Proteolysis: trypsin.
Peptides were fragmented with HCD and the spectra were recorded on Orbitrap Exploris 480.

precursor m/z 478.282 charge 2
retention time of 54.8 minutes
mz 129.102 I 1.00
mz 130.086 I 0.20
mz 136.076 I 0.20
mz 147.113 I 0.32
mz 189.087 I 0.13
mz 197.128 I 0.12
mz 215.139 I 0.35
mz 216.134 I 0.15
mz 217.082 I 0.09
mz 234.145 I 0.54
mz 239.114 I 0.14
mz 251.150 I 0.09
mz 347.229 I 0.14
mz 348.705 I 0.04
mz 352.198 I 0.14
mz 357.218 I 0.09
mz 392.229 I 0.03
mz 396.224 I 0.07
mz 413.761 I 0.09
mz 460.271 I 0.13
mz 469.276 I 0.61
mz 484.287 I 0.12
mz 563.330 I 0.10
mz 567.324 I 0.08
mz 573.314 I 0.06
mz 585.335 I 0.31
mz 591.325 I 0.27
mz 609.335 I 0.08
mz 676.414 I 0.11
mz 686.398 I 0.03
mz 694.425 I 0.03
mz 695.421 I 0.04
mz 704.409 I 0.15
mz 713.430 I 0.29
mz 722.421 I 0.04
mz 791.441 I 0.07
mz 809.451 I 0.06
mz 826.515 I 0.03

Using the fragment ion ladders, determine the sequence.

The precursor is at m/z 478.282, its charge is 2+, and its neutral mass is 954.549 Da.

y series (read from the C-terminus; start 19.018, water plus a proton):
y1 147.113: +128.095 = K
y2 234.145: +87.032 = S
y3 347.229: +113.084 = L/I
y4 484.287: +137.058 = H
y5 585.335: +101.048 = T
y6 713.430: +128.095 = K
y7 826.515: +113.085 = L/I
End of the y ladder to MH+: 129.04 = E

b series | from N-terminus | start H+ (1.007):
b 609.335: +608.328 = a gap that this step does not resolve
b 722.421: +113.086 = L/I
b 809.451: +87.030 = S
From the last b ion to the whole peptide (MH+, less water): 128.10 = K

The match is the peptide ELKTHISK. Its calculated mass is 954.550 Da. The masses do not tell L from I, so that choice is not read from the ladders.

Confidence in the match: high
Assignments:
129.102 y1-H2O+
469.276 precursor-H2O++
234.145 y2+
215.139 a2+
147.113 y1+
585.335 y5+
713.430 y6+
591.325 b5-H2O+
130.086 y1-NH3+
216.134 y2-H2O+
704.409 b6-H2O+
352.198 int THI
239.114 int TH
347.229 y3+
484.287 y4+
251.150 int HI
413.761 y7++
357.218 y6++
567.324 y5-H2O+
609.335 b5+
396.224 b7-H2O++
791.441 b7-H2O+
809.451 b7+
695.421 y6-H2O+
722.421 b6+
348.705 y6-NH3++
694.425 a6+
826.515 y7+